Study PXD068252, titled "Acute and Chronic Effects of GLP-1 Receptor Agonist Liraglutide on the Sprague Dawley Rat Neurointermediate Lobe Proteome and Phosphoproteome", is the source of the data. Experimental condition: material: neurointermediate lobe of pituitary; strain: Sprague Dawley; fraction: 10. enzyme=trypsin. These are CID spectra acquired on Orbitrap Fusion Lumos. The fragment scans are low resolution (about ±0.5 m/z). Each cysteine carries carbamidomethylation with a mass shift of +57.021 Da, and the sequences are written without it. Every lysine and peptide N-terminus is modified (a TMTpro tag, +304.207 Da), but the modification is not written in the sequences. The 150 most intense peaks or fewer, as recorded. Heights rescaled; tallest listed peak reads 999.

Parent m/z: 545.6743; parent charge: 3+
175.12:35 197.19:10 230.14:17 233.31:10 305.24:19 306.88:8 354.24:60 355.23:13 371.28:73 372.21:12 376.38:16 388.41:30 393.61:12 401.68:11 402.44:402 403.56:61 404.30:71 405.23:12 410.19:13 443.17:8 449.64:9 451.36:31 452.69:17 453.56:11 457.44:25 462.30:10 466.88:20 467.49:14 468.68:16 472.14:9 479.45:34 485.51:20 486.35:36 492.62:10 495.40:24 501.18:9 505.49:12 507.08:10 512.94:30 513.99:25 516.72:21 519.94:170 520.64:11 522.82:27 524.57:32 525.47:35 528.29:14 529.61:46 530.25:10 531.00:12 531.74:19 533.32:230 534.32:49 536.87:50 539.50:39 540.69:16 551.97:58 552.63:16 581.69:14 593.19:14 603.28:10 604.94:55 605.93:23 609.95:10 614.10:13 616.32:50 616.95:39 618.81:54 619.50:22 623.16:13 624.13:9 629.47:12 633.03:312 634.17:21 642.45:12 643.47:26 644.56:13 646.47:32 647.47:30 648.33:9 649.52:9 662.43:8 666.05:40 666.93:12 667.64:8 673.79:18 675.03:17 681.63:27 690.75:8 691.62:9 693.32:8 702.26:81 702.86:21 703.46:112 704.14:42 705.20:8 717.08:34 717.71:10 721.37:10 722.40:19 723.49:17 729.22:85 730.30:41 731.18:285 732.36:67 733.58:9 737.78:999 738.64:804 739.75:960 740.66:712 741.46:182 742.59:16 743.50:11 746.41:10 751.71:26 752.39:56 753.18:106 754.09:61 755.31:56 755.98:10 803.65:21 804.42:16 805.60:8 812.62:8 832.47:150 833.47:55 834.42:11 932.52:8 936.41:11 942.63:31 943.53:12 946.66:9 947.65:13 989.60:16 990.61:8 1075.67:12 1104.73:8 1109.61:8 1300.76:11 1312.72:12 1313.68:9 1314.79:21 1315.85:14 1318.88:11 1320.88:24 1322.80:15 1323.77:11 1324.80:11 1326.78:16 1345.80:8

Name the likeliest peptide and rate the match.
{"VELGEKPVR": "high, 99%"}

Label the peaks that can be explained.
402.44 is y4++, 633.03 is b6++, 731.18 is b8++, 533.32 is b2, 832.47 is b5, 703.46 is b4, 371.28 is y3, 404.30 is b1, 354.24 is y3-NH3, 551.97 is y7++, 833.47 is b5 iso1, 616.32 is y8++, 534.32 is b2 iso1, 175.12 is y1, 646.47 is b3, 681.63 is b7++, 495.40 is y6++, 803.65 is y4, 466.88 is y5++, 355.23 is y3-NH3 iso1, 405.23 is b1 iso1, 372.21 is y3 iso1

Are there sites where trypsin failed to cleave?
Zero.

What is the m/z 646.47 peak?
The peak at m/z 646.47 comes from b3, that is, the first 3 residues (VEL), charge 1+.

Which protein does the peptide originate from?
Extended synaptotagmin-1 (Esyt1, Q9Z1X1), residues 176 to 184.

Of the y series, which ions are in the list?
y1, y3, y4, y5, y6, y7 and y8.